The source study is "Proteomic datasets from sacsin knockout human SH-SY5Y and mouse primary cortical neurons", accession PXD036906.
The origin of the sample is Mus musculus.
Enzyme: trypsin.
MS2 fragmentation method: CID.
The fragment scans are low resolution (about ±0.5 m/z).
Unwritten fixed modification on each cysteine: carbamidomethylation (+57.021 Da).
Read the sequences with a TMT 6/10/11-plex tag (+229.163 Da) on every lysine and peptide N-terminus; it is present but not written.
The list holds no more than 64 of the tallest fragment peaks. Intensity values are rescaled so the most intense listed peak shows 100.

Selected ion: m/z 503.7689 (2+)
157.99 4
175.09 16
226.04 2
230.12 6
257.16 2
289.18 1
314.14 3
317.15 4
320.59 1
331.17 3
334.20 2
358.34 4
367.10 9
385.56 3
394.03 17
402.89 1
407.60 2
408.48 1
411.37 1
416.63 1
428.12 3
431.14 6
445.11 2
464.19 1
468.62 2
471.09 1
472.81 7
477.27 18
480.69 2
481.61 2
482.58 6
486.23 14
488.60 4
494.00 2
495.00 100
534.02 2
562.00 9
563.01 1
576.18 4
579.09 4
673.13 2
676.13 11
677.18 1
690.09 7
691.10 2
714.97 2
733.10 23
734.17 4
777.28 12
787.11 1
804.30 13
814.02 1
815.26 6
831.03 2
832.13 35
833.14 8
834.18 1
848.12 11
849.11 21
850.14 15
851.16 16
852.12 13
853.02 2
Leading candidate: SNMNGVR
Est. probability: 99%
Alternatives: none in contention
PTMs: only the fixed ones; Molecular formula: C37[13C]4H72N13[15N]O13S; Monoisotopic mass: 1005.5229 Da; Bond coverage: 6 of 6; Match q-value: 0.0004; Protein: Protein O-GlcNAcase (Oga, Q9EQQ9); Location: 334-340; Order taken from the database: none
Fragment ions: 832.13: b6; 733.10: b5; 175.09: y1; 804.30: a6; 676.13: b4; 562.00: b3; 833.14: b6 M+1; 690.09: y6; 815.26: b6-NH3; 431.14: b2; 734.17: b5 M+1; 576.18: y5; 157.99: y1-NH3; 317.15: b1; 428.12: y4-NH3; 331.17: y3; 445.11: y4; 691.10: y6 M+1; 677.18: b4 M+1; 563.01: b3 M+1